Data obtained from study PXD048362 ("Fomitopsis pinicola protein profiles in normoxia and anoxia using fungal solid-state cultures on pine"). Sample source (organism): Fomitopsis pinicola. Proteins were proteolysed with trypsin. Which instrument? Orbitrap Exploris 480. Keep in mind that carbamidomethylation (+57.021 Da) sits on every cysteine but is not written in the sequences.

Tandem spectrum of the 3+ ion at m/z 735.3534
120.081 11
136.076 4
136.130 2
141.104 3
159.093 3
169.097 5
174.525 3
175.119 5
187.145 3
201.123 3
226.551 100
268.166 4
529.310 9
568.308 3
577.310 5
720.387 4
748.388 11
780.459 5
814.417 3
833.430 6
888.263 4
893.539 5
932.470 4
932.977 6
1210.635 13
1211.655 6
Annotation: 175.119 -> y1 +R | 577.310 -> y9++ | 748.388 -> y13++ | 833.430 -> y15++ +GI | 568.308 -> y9-H2O++ | 120.081 -> imm F
Putative peptide: FEDM[Oxidation]GIGGLDQEFSAIFRR 0.60; none of these 0.40